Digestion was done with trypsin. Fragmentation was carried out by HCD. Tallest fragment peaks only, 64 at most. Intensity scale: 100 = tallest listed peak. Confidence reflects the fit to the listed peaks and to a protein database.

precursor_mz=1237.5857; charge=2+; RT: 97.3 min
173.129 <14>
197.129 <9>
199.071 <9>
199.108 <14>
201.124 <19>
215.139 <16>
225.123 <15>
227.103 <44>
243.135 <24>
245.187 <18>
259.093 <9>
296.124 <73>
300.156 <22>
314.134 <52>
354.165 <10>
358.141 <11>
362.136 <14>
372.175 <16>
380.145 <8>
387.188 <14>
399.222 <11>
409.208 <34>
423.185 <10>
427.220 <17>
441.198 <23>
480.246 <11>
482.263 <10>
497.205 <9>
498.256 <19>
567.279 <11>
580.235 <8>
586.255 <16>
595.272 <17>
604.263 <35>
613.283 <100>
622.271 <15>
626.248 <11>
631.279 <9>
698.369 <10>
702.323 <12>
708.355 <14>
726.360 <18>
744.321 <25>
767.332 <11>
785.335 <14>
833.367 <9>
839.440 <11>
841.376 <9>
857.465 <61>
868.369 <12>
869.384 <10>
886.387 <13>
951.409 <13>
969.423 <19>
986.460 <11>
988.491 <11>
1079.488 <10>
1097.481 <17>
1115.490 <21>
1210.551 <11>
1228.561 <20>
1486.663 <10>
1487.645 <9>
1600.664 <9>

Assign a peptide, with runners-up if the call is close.
EIESYYTTQIEEMPESIADLI
Reliability: 99%

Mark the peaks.
a2 (215.139) | b2-18 (225.123) | b2 (243.135) | y2 (245.187) | internal-PES-18 (296.124) | internal-IAD (300.156) | internal-PES (314.134) | b3-18 (354.165) | internal-EMP (358.141) | internal-ESY-18 (362.136) | b3 (372.175) | internal-ESY (380.145) | internal-SIAD (387.188) | internal-PESI (427.220) | b4-18 (441.198) | internal-PESIA (498.256) | b5-18 (604.263) | internal-PESIAD (613.283) | b5 (622.271) | b6-18 (767.332) | b6 (785.335) | y8-18 (839.440) | y8 (857.465) | b7-18 (868.369) | b7 (886.387) | b8-18 (969.423) | y9 (988.491) | b9-18 (1097.481) | b9 (1115.490) | b10-18 (1210.551) | b10 (1228.561) | b12 (1486.663) | b13-17 (1600.664)

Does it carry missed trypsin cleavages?
No, none.

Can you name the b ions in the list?
b2, b3, b5, b6, b7, b9, b10 and b12.